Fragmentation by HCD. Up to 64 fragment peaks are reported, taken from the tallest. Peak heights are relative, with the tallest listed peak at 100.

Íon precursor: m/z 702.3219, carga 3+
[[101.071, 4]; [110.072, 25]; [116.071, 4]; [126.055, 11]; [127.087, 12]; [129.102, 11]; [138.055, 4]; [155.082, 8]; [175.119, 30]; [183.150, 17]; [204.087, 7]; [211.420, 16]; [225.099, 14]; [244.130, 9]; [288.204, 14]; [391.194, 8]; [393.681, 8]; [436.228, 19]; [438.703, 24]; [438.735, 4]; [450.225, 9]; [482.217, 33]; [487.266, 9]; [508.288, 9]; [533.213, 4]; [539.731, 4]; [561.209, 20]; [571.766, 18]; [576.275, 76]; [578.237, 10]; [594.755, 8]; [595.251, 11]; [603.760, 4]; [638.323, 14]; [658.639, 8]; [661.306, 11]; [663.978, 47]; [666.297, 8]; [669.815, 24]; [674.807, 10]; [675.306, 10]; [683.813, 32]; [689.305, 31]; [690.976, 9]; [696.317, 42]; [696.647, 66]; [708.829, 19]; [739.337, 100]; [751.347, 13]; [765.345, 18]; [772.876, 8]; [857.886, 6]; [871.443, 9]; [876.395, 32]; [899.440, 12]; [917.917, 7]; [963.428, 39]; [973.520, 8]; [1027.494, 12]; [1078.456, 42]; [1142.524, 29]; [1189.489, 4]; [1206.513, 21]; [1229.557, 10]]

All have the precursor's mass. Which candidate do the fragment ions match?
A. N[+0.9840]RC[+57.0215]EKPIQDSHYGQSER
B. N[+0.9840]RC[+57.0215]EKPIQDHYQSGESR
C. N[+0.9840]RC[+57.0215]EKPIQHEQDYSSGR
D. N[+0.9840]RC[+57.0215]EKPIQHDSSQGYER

The answer is A, N[+0.9840]RC[+57.0215]EKPIQDSHYGQSER. b and y ion matches: 26 for A, 19 for B, 13 for C and 15 for D.

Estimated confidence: near certain, 99%
Annotation:
- y1, 175.12
- y3, 391.19
- y5, 576.28
- y6, 739.34
- y7, 876.40
- y7(2+), 438.70
- y8, 963.43
- y8(2+), 482.22
- y9, 1078.46
- y9(2+), 539.73
- y10, 1206.51
- y10(2+), 603.76
- y12(2+), 708.83
- y13(2+), 772.88
- y16(3+), 663.98
- b4, 561.21
- b5, 689.31
- b6(2+), 393.68
- b7, 899.44
- b7(2+), 450.23
- b8, 1027.49
- b9, 1142.52
- b9(2+), 571.77
- b10, 1229.56
- b11(2+), 683.81
- b12(2+), 765.35
- b14(2+), 857.89
- y10-NH3, 1189.49
- y10-H2O(2+), 594.76
- y10-NH3(2+), 595.25
- b11-H2O(2+), 674.81
- a4, 533.21
- a5, 661.31
- a7, 871.44
- precursor-H2O(3+), 696.32
- precursor-NH3(3+), 696.65
- int(SH), 225.10
- imm(Q), 101.07
- imm(H), 110.07
- b11-H2O(2+) 13C, 675.31